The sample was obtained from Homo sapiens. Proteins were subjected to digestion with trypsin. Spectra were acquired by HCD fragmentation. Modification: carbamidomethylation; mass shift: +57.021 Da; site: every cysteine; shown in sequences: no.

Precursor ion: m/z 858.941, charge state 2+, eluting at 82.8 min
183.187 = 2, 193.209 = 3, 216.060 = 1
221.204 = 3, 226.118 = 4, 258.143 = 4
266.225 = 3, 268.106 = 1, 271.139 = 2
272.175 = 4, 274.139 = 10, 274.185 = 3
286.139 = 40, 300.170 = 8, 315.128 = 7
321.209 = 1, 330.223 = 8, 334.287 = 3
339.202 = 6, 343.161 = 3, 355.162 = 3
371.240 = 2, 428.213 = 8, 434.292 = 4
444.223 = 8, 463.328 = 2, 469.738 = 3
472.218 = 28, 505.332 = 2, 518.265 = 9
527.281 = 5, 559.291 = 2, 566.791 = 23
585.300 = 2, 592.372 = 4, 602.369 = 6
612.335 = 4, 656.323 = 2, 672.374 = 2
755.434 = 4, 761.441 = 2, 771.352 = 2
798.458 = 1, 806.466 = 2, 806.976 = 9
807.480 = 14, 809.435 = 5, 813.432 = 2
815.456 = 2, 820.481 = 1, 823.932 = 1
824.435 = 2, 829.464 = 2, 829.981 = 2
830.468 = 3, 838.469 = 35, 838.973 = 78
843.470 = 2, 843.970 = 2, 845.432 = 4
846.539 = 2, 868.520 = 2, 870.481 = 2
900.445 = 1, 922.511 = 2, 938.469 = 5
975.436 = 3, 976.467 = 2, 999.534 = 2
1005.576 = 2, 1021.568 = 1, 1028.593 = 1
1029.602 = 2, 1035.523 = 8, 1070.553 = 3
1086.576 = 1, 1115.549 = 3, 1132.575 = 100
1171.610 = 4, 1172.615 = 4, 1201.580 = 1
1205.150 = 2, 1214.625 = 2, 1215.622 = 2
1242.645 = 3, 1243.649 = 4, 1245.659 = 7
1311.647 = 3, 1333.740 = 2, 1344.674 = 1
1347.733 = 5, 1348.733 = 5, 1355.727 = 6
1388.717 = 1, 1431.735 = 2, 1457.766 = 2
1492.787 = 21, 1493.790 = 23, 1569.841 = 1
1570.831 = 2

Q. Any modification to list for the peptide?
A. Yes, the following: carbamylation on the N-terminus.

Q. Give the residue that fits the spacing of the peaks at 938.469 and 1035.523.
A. For a gap of 97.054, the match is proline (P), with residue mass 97.053.

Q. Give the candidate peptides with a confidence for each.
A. [Carbamyl]-EIWLPPPQFYEVR
Confidence in the match: confident, 99%

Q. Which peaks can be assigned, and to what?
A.
y2	274.185
y7	938.469
y7++	469.738
y8	1035.523
y8++	518.265
y9	1132.575
y9++	566.791
y10	1245.659
y11	1431.735
b2	286.139
b3	472.218
b4	585.300
y9-NH3	1115.549
a2	258.143
a3	444.223

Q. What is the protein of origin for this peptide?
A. Acyl-coenzyme A diphosphatase NUDT19 (NUDT19, A8MXV4), residues 253 to 265.

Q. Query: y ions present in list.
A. y2, y7, y8, y9, y10 and y11.